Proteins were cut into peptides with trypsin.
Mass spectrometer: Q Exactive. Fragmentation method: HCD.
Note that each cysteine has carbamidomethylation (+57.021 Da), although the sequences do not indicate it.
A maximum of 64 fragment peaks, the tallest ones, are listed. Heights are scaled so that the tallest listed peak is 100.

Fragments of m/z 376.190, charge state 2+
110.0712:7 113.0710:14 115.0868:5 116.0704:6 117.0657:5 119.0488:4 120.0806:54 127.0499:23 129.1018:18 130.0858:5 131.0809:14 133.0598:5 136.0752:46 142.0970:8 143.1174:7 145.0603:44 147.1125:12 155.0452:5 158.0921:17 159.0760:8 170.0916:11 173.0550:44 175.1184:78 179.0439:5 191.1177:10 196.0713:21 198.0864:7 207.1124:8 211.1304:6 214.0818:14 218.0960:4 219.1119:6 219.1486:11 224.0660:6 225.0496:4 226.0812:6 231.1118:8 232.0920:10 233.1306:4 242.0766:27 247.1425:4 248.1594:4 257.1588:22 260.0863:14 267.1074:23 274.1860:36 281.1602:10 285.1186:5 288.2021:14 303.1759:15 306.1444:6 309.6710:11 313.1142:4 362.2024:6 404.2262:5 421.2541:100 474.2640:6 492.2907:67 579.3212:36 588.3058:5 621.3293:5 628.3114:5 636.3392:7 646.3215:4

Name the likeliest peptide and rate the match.
DGSAFVR, 0.99

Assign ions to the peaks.
Imm-F 120.0806
internal-SA-CO 131.0809
a2 145.0603
b2-H2O 155.0452
y1-NH3 158.0921
internal-SA 159.0760
b2 173.0550
y1 175.1184
internal-AF-CO 191.1177
internal-AF 219.1119
internal-FV-CO 219.1486
a3 232.0920
b3-H2O 242.0766
internal-FV 247.1425
y2-NH3 257.1588
b3 260.0863
y2 274.1860
y5-H2O(2+) 281.1602
internal-SAF 306.1444
y6-H2O(2+) 309.6710
b4-H2O 313.1142
y3-NH3 404.2262
y3 421.2541
y4 492.2907
y5 579.3212
y6 636.3392

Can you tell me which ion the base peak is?
The ion y3 gives the peak at m/z 421.2541; it corresponds to the last 3 residues (FVR), charge 1+.

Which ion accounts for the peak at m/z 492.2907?
m/z 492.2907, ion y4, the last 4 residues (AFVR), charge 1+.